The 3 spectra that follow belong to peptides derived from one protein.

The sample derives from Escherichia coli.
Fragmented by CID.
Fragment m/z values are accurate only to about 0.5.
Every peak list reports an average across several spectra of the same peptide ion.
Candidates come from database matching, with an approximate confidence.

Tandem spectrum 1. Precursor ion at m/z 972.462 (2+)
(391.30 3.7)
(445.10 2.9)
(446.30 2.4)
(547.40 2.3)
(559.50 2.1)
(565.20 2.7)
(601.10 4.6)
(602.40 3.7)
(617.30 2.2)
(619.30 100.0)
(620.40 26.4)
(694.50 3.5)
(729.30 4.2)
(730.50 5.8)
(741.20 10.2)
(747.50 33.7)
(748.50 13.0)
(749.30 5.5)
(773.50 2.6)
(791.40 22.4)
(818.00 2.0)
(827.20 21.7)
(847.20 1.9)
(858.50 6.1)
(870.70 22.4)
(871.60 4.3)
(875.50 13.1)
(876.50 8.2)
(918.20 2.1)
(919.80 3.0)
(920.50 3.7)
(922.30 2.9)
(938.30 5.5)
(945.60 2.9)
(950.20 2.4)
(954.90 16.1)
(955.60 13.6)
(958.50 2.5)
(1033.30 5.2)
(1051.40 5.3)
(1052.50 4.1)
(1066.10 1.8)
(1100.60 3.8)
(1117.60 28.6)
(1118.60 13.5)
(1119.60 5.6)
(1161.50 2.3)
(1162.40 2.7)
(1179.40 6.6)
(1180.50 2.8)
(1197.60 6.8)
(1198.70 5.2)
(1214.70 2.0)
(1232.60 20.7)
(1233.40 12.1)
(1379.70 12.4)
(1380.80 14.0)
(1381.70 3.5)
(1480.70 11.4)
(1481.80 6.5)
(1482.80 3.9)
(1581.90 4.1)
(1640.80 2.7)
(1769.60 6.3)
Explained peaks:
391.30 → y3
547.40 → b6-H2O
559.50 → y9++
565.20 → b6
619.30 → y5
620.40 → y5 13C
729.30 → y6-H2O
741.20 → y12++
747.50 → y6
748.50 → y6 13C
791.40 → y13++
827.20 → y14++ or b8
858.50 → y7-NH3
870.70 → y15++
875.50 → y7
876.50 → y7 13C
1051.40 → b10-H2O
1100.60 → y9-NH3
1117.60 → y9
1118.60 → y9 13C
1197.60 → b11
1198.70 → b11 13C
1214.70 → y10-H2O
1232.60 → y10
1233.40 → y10 13C
1379.70 → y11
1480.70 → y12
1481.80 → y12 13C
1581.90 → y13
1640.80 → b15
Proposed peptide: GFSATTFDELQKPMSER
Confidence: firm, 99%

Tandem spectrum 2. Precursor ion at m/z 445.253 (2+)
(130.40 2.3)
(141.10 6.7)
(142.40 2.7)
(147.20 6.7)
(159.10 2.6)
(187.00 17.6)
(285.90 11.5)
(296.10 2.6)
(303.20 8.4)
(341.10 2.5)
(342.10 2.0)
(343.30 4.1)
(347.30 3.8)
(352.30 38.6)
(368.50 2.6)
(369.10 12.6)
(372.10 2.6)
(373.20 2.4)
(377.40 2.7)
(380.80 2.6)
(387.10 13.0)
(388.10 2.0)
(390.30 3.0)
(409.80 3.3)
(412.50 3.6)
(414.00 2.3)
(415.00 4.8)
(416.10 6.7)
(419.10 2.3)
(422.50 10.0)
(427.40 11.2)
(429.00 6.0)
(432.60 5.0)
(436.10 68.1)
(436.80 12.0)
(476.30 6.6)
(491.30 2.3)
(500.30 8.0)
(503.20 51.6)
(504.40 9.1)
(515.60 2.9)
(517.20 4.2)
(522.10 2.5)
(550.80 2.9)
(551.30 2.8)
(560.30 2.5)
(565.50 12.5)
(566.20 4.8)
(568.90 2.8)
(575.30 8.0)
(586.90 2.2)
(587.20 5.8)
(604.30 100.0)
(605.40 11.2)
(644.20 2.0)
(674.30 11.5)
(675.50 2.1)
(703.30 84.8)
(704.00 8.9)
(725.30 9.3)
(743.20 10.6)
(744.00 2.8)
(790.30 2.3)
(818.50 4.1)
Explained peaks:
147.20 → y1
159.10 → a2
187.00 → b2
285.90 → b3
303.20 → y3
352.30 → y7++
369.10 → b4-H2O
387.10 → b4
388.10 → b4 13C
416.10 → y4
436.10 → prec-H2O++
503.20 → y5
504.40 → y5 13C
604.30 → y6
605.40 → y6 13C
644.20 → b7
703.30 → y7
725.30 → b8-H2O
743.20 → b8
818.50 → y8
Proposed peptide: ADVTSLGVK
Confidence: firm, 99%

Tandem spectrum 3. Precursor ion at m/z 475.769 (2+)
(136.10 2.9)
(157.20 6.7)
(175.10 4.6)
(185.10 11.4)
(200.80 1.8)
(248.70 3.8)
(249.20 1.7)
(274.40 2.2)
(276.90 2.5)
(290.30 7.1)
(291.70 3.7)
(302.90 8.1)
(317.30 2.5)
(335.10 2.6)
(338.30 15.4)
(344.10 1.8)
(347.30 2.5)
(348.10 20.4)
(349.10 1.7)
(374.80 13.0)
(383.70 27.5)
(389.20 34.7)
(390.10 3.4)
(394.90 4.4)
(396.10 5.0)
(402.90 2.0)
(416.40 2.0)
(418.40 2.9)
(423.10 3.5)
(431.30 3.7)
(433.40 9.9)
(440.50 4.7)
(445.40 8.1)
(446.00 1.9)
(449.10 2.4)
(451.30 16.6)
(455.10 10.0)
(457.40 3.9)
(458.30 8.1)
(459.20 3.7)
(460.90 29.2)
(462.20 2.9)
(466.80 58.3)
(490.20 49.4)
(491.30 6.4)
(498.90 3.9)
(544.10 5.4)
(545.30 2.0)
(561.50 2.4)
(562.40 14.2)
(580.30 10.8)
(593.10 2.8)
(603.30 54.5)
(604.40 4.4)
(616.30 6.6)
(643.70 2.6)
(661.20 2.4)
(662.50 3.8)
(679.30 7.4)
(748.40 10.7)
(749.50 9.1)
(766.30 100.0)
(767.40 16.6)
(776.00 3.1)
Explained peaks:
136.10 → immonium Y
175.10 → y1
185.10 → b2
290.30 → y2
348.10 → b3
374.80 → y6-H2O++
383.70 → y6++
389.20 → y3
390.10 → y3 13C
466.80 → prec-H2O++
490.20 → y4
491.30 → y4 13C
562.40 → b5
603.30 → y5
604.40 → y5 13C
748.40 → y6-H2O or a7
766.30 → y6
767.40 → y6 13C
Proposed peptide: ALYLTVDR
Confidence: firm, 99%

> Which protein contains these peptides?
Probable deoxycholate-binding periplasmic protein YgiS (ygiS, Q46863).

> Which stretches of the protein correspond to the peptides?
ADVTSLGVK (150-158), ALYLTVDR (311-318), GFSATTFDELQKPMSER (342-358).

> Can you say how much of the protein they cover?
Coverage by residue: 34 of 535 (6%).